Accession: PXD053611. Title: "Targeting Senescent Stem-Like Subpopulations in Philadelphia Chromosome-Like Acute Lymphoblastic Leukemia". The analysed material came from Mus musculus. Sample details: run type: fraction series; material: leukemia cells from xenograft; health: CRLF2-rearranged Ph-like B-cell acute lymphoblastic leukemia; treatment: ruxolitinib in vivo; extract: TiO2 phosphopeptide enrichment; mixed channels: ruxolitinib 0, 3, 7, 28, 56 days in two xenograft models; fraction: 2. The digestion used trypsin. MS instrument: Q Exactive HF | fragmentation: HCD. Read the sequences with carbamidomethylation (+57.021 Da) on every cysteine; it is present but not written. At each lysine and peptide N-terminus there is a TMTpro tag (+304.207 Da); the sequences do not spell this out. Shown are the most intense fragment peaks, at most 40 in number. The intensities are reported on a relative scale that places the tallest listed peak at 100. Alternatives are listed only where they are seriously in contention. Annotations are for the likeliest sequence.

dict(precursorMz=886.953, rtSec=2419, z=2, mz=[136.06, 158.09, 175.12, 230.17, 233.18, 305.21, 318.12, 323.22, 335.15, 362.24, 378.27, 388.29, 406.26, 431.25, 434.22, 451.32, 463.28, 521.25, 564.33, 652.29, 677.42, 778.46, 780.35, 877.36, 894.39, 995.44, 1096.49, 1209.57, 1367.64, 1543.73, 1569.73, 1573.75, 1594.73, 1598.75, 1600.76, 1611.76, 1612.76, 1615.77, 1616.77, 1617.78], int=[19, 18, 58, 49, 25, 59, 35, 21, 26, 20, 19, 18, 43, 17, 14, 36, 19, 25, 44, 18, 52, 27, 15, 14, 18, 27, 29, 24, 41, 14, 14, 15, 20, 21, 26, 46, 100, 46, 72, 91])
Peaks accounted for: 175.12 y1 +R; 335.15 y2 +C; 434.22 y3 +V; 521.25 y4 +S; 652.29 y5 +M; 780.35 y6 +Q; 894.39 y7 +N; 995.44 y8 +T; 1096.49 y9 +T; 1209.57 y10 +L; 1367.64 y12 +GT; 406.26 b1 +T; 463.28 b2 +G; 564.33 b3 +T; 677.42 b4 +L; 778.46 b5 +T; 158.09 y1-NH3; 318.12 y2-NH3; 877.36 y7-NH3; 378.27 a1; 305.21 intact tag
Leading candidate: TGTLTTNQMSVCR (99%)
Mods: only the fixed ones | Chemical formula: C65[13C]7H126N20[15N]2O25S2 | Calculated mass: 1771.8881 Da | Cleavages seen: 12 of 12 | Neutral mass: 1771.891 Da | Residues whose order the peaks leave open: none